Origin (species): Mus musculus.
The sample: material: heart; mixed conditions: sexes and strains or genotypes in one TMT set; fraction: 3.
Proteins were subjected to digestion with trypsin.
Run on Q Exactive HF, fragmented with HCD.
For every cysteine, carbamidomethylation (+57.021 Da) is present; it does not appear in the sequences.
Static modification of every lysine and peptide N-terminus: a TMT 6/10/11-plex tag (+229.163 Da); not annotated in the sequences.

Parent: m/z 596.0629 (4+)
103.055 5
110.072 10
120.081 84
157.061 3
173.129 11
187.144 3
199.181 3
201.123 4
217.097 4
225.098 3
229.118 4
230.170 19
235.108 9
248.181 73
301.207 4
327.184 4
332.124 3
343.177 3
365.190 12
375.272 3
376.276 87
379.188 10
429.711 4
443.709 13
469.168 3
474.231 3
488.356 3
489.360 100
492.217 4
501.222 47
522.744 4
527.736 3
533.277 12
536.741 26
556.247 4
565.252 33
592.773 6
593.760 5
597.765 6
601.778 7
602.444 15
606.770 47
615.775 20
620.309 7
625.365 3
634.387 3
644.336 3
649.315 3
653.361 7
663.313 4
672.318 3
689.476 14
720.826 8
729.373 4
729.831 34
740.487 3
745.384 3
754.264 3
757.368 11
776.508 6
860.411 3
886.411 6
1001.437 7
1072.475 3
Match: TSDSHEDAGTLDFSSLLK (confidence 0.99)
Modified residues: only the fixed ones
Molecular formula: C97[13C]8H167N23[15N]2O37
Precursor mass error: +2.6 ppm
Explained intensity: 79%
Source protein: Myosin-binding protein C, cardiac-type (Mybpc3, Q3UIK0)
Position in protein: 289-306
Neutral mass: 2380.222 Da
Order not shown by the fragments: T1-D3
Interpreted peaks:
103.055 5 n/a
110.072 10 imm H
120.081 84 imm F
157.061 3 n/a
173.129 11 int. SL-CO
187.144 3 n/a
199.181 3 n/a
201.123 4 int. SL
217.097 4 int. FS-H2O
225.098 3 int. SH
229.118 4 int. LD
230.170 19 intact tag
235.108 9 int. FS
248.181 73 n/a
301.207 4 n/a
327.184 4 n/a
332.124 3 n/a
343.177 3 n/a
365.190 12 n/a
375.272 3 n/a
376.276 87 y1
379.188 10 b5++
429.711 4 n/a
443.709 13 b6++
469.168 3 int. DSHE
474.231 3 n/a
488.356 3 n/a
489.360 100 y2
492.217 4 b7-H2O++
501.222 47 b7++
522.744 4 n/a
527.736 3 b8-H2O++
533.277 12 b3
536.741 26 b8++
556.247 4 b9-H2O++
565.252 33 b9++
592.773 6 n/a
593.760 5 n/a
597.765 6 n/a
601.778 7 n/a
602.444 15 y3
606.770 47 b10-H2O++
615.775 20 b10++
620.309 7 b4
625.365 3 n/a
634.387 3 n/a
644.336 3 n/a
649.315 3 n/a
653.361 7 n/a
663.313 4 b11-H2O++
672.318 3 b11++
689.476 14 y4
720.826 8 b12-H2O++
729.373 4 a5
729.831 34 b12++
740.487 3 n/a
745.384 3 n/a
754.264 3 n/a
757.368 11 b5
776.508 6 y5
860.411 3 n/a
886.411 6 b6
1001.437 7 b7
1072.475 3 b8